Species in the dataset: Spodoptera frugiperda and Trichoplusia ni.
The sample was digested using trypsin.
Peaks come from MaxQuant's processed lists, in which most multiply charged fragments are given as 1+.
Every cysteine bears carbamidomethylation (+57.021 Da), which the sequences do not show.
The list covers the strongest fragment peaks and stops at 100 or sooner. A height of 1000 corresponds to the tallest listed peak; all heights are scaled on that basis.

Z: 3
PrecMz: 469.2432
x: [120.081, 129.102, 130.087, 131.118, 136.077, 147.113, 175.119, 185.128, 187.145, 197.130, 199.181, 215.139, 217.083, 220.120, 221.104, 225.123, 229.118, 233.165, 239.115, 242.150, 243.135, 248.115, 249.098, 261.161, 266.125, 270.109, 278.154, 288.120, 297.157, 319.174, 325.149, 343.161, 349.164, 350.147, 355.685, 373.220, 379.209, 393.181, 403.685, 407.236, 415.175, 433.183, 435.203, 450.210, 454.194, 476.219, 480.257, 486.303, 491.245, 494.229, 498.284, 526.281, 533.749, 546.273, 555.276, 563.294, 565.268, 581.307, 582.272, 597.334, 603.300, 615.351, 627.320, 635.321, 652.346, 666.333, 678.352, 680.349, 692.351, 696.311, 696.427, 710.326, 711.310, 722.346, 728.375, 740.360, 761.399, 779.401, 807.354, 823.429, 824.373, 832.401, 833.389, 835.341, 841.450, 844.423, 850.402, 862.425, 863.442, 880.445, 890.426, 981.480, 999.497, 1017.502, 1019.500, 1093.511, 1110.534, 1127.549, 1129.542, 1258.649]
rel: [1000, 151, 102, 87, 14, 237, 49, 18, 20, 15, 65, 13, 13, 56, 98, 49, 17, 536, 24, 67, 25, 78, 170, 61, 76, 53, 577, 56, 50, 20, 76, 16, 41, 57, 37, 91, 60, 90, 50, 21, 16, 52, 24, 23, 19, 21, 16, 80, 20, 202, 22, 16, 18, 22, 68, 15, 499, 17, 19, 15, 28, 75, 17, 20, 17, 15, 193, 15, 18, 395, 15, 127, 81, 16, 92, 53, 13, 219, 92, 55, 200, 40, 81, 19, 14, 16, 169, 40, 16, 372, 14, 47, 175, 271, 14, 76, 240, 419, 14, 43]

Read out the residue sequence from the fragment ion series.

Charge 3+ and m/z 469.2432 put the neutral mass of the precursor at 1404.708 Da.

y ladder as read from the C-terminus, with water plus a proton (19.018) as the base:
y1 147.113: +128.095 = K
y2 278.154: +131.041 = M
y3 393.181: +115.027 = D
y4 494.229: +101.048 = T
y5 565.268: +71.039 = A
y6 678.352: +113.084 = L/I
y7 779.401: +101.049 = T
y8 880.445: +101.044 = T
y9 1017.502: +137.057 = H
y11 1258.649: +241.147 = a gap consistent with L/I + Q
Between the last y ion and the whole peptide (MH+): 147.07 = F

The b series is read from the N-terminus and starts from a proton (1.007):
b2 261.161: +260.154 = a gap consistent with F + L/I
b4 526.281: +265.120 = a gap consistent with H + Q
b5 627.320: +101.039 = T
b6 728.375: +101.055 = T
b7 841.450: +113.075 = L/I

Across the two ladders, b 261.161 to the complement of y 1258.649: 113.09 = L/I
Across the two ladders, b 261.161 to the complement of y 1017.502: 128.06 = Q

Result: FIQHTTLATDMK, 1404.707 Da (calculated). The ladders do not distinguish L from I.

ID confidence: firm, 99%
Annotated peaks:
147.113  y1+ +K
278.154  y2+ +M
393.181  y3+ +D
494.229  y4+ +T
565.268  y5+ +A
678.352  y6+ +L
779.401  y7+ +T
880.445  y8+ +T
1017.502  y9+ +H
1258.649  y11+ +IQ
261.161  b2+ +FI
526.281  b4+ +QH
627.320  b5+ +T
728.375  b6+ +T
841.450  b7+ +L
129.102  y1-H2O+
130.087  y1-NH3+
476.219  y4-H2O+
862.425  y8-H2O+
999.497  y9-H2O+
1127.549  y10-H2O+
355.685  b6-H2O++
233.165  a2+
498.284  a4+
185.128  int. LA
187.145  int. TL-CO
197.130  int. TL-H2O
215.139  int. TL
217.083  int. TD
221.104  int. HT-H2O
239.115  int. HT
242.150  int. IQ
266.125  int. QH
270.109  int. ATD-H2O
288.120  int. ATD
379.209  int. IQH
480.257  int. IQHT
120.081  imm(F)